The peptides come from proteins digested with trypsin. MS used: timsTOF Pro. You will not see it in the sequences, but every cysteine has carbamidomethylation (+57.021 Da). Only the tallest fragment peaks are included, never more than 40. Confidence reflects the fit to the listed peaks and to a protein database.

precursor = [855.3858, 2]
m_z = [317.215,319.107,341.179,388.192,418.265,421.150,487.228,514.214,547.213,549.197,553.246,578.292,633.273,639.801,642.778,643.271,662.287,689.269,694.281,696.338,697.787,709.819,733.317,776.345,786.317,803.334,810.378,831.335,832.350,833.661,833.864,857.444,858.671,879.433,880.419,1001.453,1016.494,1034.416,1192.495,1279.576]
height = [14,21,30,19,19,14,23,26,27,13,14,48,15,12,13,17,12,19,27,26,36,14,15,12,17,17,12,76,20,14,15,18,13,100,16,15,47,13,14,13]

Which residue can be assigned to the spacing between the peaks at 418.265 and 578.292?
The difference is 160.027, which corresponds to cysteine (C) with carbamidomethylation, residue mass 160.031.

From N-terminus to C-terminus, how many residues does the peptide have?
Residues: 15.

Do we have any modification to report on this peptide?
No modifications to list.

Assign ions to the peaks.
317.215 y3, 418.265 y4, 578.292 y5, 879.433 y8, 1016.494 y9, 639.801 y11²⁺, 696.338 y12²⁺, 776.345 y13²⁺, 319.107 b3, 547.213 b5, 694.281 b6, 831.335 b7, 1001.453 b9

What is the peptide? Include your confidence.
TGCIDFHGLMCTVAK - high, 99%

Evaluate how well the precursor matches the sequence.
Expected m/z 855.3940; deviation -9.6 ppm.